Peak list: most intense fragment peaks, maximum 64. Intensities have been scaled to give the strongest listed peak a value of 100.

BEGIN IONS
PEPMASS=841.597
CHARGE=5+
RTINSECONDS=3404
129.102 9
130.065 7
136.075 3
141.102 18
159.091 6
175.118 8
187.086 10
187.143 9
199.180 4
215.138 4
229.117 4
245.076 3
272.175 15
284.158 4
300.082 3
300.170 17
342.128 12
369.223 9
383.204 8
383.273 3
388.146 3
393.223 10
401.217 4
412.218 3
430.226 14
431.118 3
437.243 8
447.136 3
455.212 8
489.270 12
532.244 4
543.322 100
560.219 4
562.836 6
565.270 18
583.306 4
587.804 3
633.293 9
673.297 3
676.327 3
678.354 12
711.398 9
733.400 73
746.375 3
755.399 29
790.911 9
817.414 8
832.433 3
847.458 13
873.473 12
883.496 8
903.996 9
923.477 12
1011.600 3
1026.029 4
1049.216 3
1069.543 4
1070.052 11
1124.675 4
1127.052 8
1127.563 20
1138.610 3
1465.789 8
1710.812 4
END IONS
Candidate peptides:
* LWTLSANDMEDDSMDLIDSDELLDPEDLKKPDPASLR with an M+1 precursor: 90%
Mods: none
Theoretical neutral mass: 4201.9559 Da
Cleavages seen: 15 of 36
Protein: Anamorsin (CIAPIN1, Q6FI81)
Position in protein: 197-233
Species: Homo sapiens
Neutral mass: 4202.949 Da (M+1 peak)
Order not shown by the fragments: L1-W2, L4-I17, D20-E21, P25-D27, P31-D32, P33-L36
Peak assignments: 175.118 y1 | 543.322 y5 | 755.399 y7 | 883.496 y8 | 1011.600 y9 | 1124.675 y10 | 562.836 y10++ | 1465.789 y13 | 733.400 y13++ | 489.270 y13+++ | 790.911 y14++ | 847.458 y15++ | 903.996 y16++ | 1026.029 y18++ | 1069.543 y19++ | 1127.052 y20++ | 300.170 b2 | 401.217 b3 | 383.204 b3-H2O | 272.175 a2 | 187.143 internal TL-CO | 215.138 internal TL | 229.117 internal DL | 245.076 internal ED | 342.128 internal DPE | 388.146 internal SAND | 447.136 internal EDDS | 455.212 internal LDPE | 583.306 internal PEDLK | 711.398 internal PEDLKK | 159.091 immonium W | 1070.052 y19++ M+1

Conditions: Sample origin: Homo sapiens. Enzyme used for proteolysis: trypsin. How were the ions fragmented? By HCD.